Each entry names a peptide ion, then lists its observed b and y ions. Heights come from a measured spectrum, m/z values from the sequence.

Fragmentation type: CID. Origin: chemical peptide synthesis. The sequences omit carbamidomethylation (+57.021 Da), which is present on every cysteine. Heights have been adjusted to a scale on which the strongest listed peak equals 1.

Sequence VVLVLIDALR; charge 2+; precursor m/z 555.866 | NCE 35
175.119;0.060(y_1) 199.144;0.230(b_2) 288.203;0.170(y_2) 312.228;0.360(b_3) 359.240;0.160(y_3) 411.297;0.570(b_4) 456.797;0.250(y_8++) 474.267;0.510(y_4)
506.332;0.010(y_9++) 524.381;0.690(b_5) 587.351;0.880(y_5) 637.465;0.420(b_6) 700.435;1.000(y_6) 752.492;0.120(b_7) 799.504;0.500(y_7) 823.529;0.170(b_8)
912.588;0.960(y_8) 936.613;0.160(b_9) 1011.656;0.010(y_9)

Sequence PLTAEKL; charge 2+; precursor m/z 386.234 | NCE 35
132.102;0.050(y_1) 211.144;0.310(b_2) 260.197;0.050(y_2) 312.192;0.090(b_3) 320.687;0.060(b_6++) 389.239;0.010(y_3) 460.277;0.100(y_4) 512.271;0.130(b_5)
561.324;1.000(y_5) 640.366;0.120(b_6) 674.408;0.120(y_6)

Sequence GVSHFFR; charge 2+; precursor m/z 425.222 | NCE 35
157.097;0.050(b_2) 175.119;0.030(y_1) 244.129;0.020(b_3) 303.661;0.260(y_4++) 322.187;0.080(y_2) 338.166;0.070(b_6++) 347.177;1.000(y_5++) 381.188;0.060(b_4)
396.711;0.050(y_6++) 469.256;0.260(y_3) 528.257;0.050(b_5) 606.315;0.100(y_4) 675.325;0.040(b_6) 693.347;0.290(y_5)

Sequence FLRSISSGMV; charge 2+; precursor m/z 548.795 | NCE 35
249.127;0.050(y_2) 261.160;0.240(b_2) 306.148;0.030(y_3) 393.180;0.050(y_4) 417.261;0.110(b_3) 424.735;0.120(b_8++) 475.260;0.090(y_9++) 480.212;0.110(y_5)
490.255;1.000(b_9++) 504.293;0.080(b_4) 593.296;0.030(y_6) 617.377;0.200(b_5) 680.328;0.050(y_7) 704.409;0.140(b_6) 791.441;0.120(b_7) 836.429;0.430(y_8)
848.462;0.310(b_8) 979.503;0.280(b_9)

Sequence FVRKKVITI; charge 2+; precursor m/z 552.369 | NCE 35
233.150;0.110(y_2) 247.144;0.020(b_2) 330.221;0.020(b_5++) 346.234;0.020(y_3) 379.755;0.010(b_6++) 403.245;0.050(b_3) 429.300;0.030(y_7++) 436.297;0.480(b_7++)
445.302;1.000(y_4) 478.834;0.050(y_8++) 486.821;0.890(b_8++) 531.340;0.080(b_4) 573.397;0.020(y_5) 659.435;0.100(b_5) 701.492;0.020(y_6) 758.504;0.120(b_6)
857.593;0.020(y_7) 871.588;0.240(b_7) 972.635;0.010(b_8)

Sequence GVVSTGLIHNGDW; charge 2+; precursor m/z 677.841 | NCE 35
205.097;0.120(y_1) 256.166;0.160(b_3) 320.124;0.110(y_2) 343.198;0.090(b_4) 377.146;0.030(y_3) 427.711;0.030(y_7++) 432.751;0.010(b_9++) 444.245;0.110(b_5)
456.222;0.040(y_8++) 489.772;0.030(b_10++) 491.188;0.190(y_4) 501.267;0.070(b_6) 506.746;0.070(y_9++) 518.283;0.040(b_11++) 550.262;0.250(y_10++) 575.796;0.320(b_12++)
599.796;1.000(y_11++) 614.351;0.180(b_7) 628.247;1.000(y_5) 649.330;0.180(y_12++) 727.435;0.340(b_8) 741.331;0.590(y_6) 854.416;0.260(y_7) 864.494;0.360(b_9)
911.437;1.000(y_8) 978.537;0.110(b_10) 1012.485;0.470(y_9) 1035.558;0.170(b_11) 1099.517;0.770(y_10) 1150.585;0.770(b_12) 1198.585;0.120(y_11)

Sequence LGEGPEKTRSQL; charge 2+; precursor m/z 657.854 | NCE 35
356.187;0.158(b_7++) 357.177;0.105(b_4) 454.230;0.105(b_5) 479.769;0.526(y_8++) 484.762;0.053(b_9++) 503.294;0.105(y_4) 508.280;0.790(y_9++) 528.278;0.053(b_10++)
572.801;0.263(y_10++) 583.272;0.263(b_6) 592.307;0.526(b_11++) 601.312;1.000(y_11++) 604.341;0.421(y_5) 732.436;0.211(y_6) 861.479;0.053(y_7) 958.532;0.105(y_8)
1015.553;0.105(y_9)

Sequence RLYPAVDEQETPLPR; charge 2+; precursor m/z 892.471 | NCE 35
272.172;0.020(y_2) 433.256;0.050(b_3) 482.309;0.070(y_4) 583.356;0.440(y_5) 601.346;0.050(b_5) 676.346;0.010(y_12++) 700.414;0.090(b_6) 712.399;0.020(y_6)
757.878;0.020(y_13++) 815.441;1.000(b_7) 840.457;0.220(y_7) 944.484;0.180(b_8) 969.500;0.870(y_8) 1072.542;0.040(b_9) 1084.527;0.090(y_9) 1183.595;0.040(y_10)
1201.585;0.540(b_10) 1254.632;0.030(y_11) 1302.632;0.100(b_11) 1351.685;0.170(y_12) 1512.769;0.140(b_13) 1514.749;0.080(y_13) 1609.822;0.030(b_14) 1627.833;0.110(y_14)

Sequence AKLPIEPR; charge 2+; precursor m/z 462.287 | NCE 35
200.139;0.300(b_2) 272.172;0.150(y_2) 306.179;0.020(y_5++) 313.223;0.300(b_3) 362.721;0.100(y_6++) 401.214;0.010(y_3) 426.769;0.030(y_7++) 514.298;0.020(y_4)
611.351;1.000(y_5) 652.403;0.100(b_6) 724.435;0.400(y_6)

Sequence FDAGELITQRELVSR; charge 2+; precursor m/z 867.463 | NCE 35
474.303;0.030(y_4) 603.346;0.020(y_5) 607.864;0.090(y_10++) 736.415;1.000(y_13++) 746.372;0.050(b_7) 1131.579;0.060(b_10) 1260.622;0.030(b_11) 1472.774;0.010(b_13)
1559.806;0.010(b_14)

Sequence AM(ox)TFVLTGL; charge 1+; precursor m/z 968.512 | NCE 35
403.255;0.047(y_4) 502.324;0.172(y_5) 566.264;0.359(b_5) 649.392;0.203(y_6) 679.348;0.906(b_6) 750.440;0.234(y_7) 780.396;1.000(b_7) 837.417;0.641(b_8)
897.475;0.422(y_8)

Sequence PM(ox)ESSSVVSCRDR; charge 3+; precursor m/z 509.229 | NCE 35
175.119;0.086(y_1) 245.095;0.138(b_2) 374.138;0.034(b_3) 396.693;0.034(y_6++) 461.170;0.017(b_4) 489.743;0.052(y_8++) 533.259;0.086(y_9++) 576.775;0.259(y_10++)
618.771;0.034(b_11++) 635.234;0.017(b_6) 641.296;1.000(y_11++) 676.284;0.414(b_12++) 714.814;0.466(y_12++) 734.303;0.017(b_7)